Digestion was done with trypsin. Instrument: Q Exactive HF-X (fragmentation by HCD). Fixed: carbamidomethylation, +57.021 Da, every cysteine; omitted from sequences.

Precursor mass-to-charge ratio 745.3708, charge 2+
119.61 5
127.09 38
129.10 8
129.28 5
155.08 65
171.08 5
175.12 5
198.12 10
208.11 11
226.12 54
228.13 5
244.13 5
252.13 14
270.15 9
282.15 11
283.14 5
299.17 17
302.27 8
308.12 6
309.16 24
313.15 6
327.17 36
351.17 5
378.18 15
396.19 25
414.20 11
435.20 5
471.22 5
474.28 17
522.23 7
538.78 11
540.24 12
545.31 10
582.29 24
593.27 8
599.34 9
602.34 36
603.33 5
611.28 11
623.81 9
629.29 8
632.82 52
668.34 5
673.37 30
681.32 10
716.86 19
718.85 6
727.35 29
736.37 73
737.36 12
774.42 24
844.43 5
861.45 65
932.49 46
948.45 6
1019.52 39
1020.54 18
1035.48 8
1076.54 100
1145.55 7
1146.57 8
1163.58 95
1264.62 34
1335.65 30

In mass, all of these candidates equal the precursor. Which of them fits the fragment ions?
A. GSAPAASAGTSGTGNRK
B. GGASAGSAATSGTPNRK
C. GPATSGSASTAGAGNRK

Answer: C

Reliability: confident, 99%
Ions assigned:
127.09 a(2)
129.10 y(1)-H2O
155.08 b(2)
198.12 a(3)
208.11 b(3)-H2O
226.12 b(3)
252.13 int PAT-H2O
270.15 int PAT
299.17 a(4)
309.16 b(4)-H2O
327.17 b(4)
396.19 b(5)-H2O
414.20 b(5)
471.22 b(6)
474.28 y(4)
538.78 y(12)^2
540.24 b(7)-H2O
545.31 y(5)
582.29 y(13)^2
602.34 y(6)
611.28 b(8)-H2O
623.81 y(14)-H2O^2
629.29 b(8)
632.82 y(14)^2
668.34 y(15)^2
673.37 y(7)
716.86 y(16)^2
736.37 precursor-H2O^2
774.42 y(8)
844.43 y(9)-NH3
861.45 y(9)
932.49 y(10)
1019.52 y(11)
1076.54 y(12)
1145.55 y(13)-H2O
1146.57 y(13)-H2O iso1
1163.58 y(13)
1264.62 y(14)
1335.65 y(15)